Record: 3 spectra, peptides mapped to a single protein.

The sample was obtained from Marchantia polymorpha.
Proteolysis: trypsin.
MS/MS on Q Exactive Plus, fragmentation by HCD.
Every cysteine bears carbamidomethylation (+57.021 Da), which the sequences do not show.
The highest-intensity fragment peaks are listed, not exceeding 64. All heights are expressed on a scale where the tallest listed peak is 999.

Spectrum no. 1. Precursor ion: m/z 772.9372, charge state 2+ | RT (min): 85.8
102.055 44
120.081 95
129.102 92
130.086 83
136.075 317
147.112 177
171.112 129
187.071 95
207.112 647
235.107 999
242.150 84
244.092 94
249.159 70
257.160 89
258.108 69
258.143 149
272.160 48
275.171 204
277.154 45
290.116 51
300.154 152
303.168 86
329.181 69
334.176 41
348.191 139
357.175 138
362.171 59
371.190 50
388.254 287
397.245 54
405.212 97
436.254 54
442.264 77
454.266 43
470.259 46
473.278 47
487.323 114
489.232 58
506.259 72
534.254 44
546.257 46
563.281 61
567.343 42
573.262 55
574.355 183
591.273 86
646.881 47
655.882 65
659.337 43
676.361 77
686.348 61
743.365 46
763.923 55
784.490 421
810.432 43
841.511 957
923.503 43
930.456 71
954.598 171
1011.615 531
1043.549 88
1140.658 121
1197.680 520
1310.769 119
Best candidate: AYLGEGLGPLSVIQK (confidence 99%)
Ion assignments: 102.055 immonium E | 129.102 y1-H2O | 130.086 y1-NH3 | 136.075 immonium Y | 147.112 y1 | 171.112 int LG | 187.071 int GE | 207.112 a2 | 235.107 b2 | 242.150 int IQ | 244.092 int GEG | 249.159 int YL-CO | 257.160 y2-H2O | 258.143 y2-NH3 | 275.171 y2 | 277.154 int YL | 300.154 int LGE | 334.176 int YLG | 348.191 b3 | 357.175 int LGEG | 388.254 y3 | 397.245 int PLSV | 405.212 b4 | 487.323 y4 | 506.259 a5 | 534.254 b5 | 563.281 a6 | 573.262 b6-H2O | 574.355 y5 | 591.273 b6 | 646.881 y13-H2O 2+ | 655.882 y13 2+ | 686.348 b7-H2O | 743.365 b8-H2O | 763.923 p-H2O 2+ | 784.490 y7 | 841.511 y8 | 954.598 y9 | 1011.615 y10 | 1140.658 y11 | 1197.680 y12 | 1310.769 y13
Probably co-isolated: MSALVINDLDAGLGR [z=2] - 290.116 b3 | 473.278 y5 | 930.456 y9 | 1043.549 y10

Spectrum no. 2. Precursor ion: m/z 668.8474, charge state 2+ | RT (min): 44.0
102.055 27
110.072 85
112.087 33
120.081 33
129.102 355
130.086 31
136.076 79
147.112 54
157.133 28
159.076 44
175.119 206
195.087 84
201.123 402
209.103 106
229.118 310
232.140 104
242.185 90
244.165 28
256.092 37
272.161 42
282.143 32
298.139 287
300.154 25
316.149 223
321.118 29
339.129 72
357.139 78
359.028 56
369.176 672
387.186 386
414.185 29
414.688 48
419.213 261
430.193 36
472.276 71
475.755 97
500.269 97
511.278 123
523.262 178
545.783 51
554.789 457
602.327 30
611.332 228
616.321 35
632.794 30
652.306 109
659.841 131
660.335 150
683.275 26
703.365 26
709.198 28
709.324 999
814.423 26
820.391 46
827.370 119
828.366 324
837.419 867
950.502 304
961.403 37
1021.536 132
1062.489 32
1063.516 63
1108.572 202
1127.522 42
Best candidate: DLSAIKGEGQYR (confidence 99%)
Ion assignments: 102.055 immonium E | 112.087 immonium R-NH3 | 136.076 immonium Y | 159.076 int SA | 175.119 y1 | 201.123 a2 | 229.118 b2 | 242.185 int IK | 272.161 int LSA | 298.139 b3-H2O | 316.149 b3 | 369.176 b4-H2O | 387.186 b4 | 419.213 y7 2+ | 472.276 a5 | 475.755 y8 2+ | 500.269 b5 | 511.278 y9 2+ | 523.262 y4 | 545.783 y10-H2O 2+ | 554.789 y10 2+ | 602.327 y11-H2O 2+ | 611.332 y11 2+ | 652.306 y5 | 659.841 p-H2O 2+ | 660.335 p-NH3 2+ | 709.324 y6 | 814.423 b8 | 820.391 y7-NH3 | 837.419 y7 | 950.502 y8 | 1021.536 y9 | 1108.572 y10

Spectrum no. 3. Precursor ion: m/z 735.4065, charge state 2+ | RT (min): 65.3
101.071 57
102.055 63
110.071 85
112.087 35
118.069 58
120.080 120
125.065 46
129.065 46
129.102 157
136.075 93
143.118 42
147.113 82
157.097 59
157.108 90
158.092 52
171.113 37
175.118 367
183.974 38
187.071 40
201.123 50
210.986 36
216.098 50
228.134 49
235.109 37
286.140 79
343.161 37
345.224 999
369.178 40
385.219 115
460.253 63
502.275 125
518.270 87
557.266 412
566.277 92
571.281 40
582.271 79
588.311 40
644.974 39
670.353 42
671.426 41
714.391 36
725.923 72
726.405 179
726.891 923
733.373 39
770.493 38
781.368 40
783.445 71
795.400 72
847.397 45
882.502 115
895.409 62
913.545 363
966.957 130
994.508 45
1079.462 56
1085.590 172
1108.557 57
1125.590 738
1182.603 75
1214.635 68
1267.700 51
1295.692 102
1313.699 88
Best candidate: RVEGDLLVGADGIR (confidence 99%)
Ion assignments: 101.071 int GA-CO | 102.055 immonium E | 112.087 immonium R-NH3 | 129.065 int GA | 129.102 int VG-CO | 143.118 int GI-CO | 157.097 int VG | 157.108 y1-H2O | 158.092 y1-NH3 | 171.113 int GI | 175.118 y1 | 187.071 int EG | 228.134 int VGA | 286.140 int VEG | 343.161 int VGAD | 345.224 y3 | 385.219 b3 | 460.253 y4 | 557.266 b5 | 571.281 y6-NH3 | 588.311 y6 | 670.353 b6 | 726.405 p-H2O 2+ | 726.891 p-NH3 2+ | 882.502 b8 | 913.545 y9 | 1085.590 y11 | 1108.557 b11-NH3 | 1125.590 b11 | 1182.603 b12 | 1214.635 y12 | 1267.700 a13 | 1295.692 b13 | 1313.699 y13

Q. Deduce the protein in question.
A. Zeaxanthin epoxidase, chloroplastic (AXG93_2381s1240, A0A176VND1).

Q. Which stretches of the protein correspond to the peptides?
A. DLSAIKGEGQYR (151-162), RVEGDLLVGADGIR (272-285), AYLGEGLGPLSVIQK (486-500).

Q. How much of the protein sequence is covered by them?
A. The coverage comes to 41 of 707 residues, or 6%.